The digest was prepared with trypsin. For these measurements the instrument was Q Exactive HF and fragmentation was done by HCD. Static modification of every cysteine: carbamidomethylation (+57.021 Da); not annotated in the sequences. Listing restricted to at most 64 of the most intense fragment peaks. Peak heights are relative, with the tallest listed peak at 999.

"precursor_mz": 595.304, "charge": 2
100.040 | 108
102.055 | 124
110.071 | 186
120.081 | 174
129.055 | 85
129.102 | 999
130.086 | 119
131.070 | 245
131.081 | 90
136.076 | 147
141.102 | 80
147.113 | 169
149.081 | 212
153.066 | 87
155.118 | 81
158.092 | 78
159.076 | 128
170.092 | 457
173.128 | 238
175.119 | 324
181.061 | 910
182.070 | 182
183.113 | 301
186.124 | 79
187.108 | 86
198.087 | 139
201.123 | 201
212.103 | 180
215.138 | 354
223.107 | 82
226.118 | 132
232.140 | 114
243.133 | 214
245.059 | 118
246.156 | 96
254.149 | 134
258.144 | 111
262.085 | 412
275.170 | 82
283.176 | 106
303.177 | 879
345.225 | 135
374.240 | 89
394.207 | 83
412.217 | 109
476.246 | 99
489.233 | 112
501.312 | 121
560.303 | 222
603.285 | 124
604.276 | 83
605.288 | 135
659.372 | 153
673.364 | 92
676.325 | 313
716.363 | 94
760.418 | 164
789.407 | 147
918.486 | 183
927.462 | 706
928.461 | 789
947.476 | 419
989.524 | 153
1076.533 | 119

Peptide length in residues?
11 residues long.

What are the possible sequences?
LEGTLAETEAR (very strong, 99%)

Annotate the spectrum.
y9 947.48
a2 215.14
y1 175.12
y6 676.33
b2 243.13
y7 789.41
y5 605.29
imm(E) 102.06
y4 476.25
y2 246.16
y1-NH3 158.09

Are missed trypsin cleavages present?
No missed sites.

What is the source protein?
Keratin, type I cytoskeletal 19 (Krt19, P19001), residues 323 to 333.